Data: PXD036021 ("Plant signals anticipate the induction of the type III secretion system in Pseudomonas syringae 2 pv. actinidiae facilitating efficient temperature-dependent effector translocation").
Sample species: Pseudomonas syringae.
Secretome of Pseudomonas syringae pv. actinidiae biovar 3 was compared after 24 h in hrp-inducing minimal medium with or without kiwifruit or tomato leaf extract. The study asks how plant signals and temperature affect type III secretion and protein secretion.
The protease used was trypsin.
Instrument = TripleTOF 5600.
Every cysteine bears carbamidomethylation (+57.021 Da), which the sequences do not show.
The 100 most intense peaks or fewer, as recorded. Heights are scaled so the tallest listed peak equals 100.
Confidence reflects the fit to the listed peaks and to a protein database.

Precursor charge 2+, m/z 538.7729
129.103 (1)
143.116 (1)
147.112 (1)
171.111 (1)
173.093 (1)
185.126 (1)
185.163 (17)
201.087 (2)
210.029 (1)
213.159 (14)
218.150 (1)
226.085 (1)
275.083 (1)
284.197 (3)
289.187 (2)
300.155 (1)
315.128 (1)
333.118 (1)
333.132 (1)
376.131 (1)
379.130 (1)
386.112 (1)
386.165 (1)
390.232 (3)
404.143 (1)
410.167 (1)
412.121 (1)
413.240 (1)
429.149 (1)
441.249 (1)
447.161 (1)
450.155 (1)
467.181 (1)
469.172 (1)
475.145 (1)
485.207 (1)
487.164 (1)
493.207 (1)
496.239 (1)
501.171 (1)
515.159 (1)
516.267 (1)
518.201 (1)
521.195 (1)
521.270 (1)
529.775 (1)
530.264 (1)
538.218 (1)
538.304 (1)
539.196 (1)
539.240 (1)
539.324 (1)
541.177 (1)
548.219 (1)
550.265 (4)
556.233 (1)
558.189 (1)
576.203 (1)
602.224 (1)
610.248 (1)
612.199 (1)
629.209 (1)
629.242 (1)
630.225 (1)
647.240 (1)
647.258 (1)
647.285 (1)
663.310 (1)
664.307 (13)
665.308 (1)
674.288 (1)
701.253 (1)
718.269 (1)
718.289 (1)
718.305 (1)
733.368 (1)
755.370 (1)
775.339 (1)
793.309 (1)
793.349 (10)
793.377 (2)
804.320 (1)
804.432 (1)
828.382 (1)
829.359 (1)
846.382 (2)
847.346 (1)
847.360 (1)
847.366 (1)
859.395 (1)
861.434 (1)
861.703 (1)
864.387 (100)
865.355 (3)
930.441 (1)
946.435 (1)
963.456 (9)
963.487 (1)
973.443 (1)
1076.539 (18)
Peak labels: 147.11 y1 +K, 218.15 y2 +A, 289.19 y3 +A, 390.23 y4 +T, 550.27 y5 +C, 664.31 y6 +N, 793.35 y7 +E, 864.39 y8 +A, 963.46 y9 +V, 213.16 b2 +LV, 284.20 b3 +A, 413.24 b4 +E, 859.40 b8, 930.44 b9 +A, 129.10 y1-H2O, 647.29 y6-NH3, 775.34 y7-H2O, 846.38 y8-H2O, 847.36 y8-NH3, 946.44 y9-NH3, 185.16 a2, 530.26 prec-NH3(2+), 1076.54 prec, 143.12 internal VA-CO, 171.11 internal VA, 173.09 internal TA, 201.09 internal AE, 275.08 internal NC, 300.16 internal VAE, 315.13 internal AEN, 376.13 internal NCT, 665.31 y6+i
Assignment: LVAENCTAAK
Match probability: 99%
Chemical formula: C44H77N13O16S
Precursor mass error: -1.8 ppm
Cleavages seen: 9 of 9
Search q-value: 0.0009
Organism: Pseudomonas syringae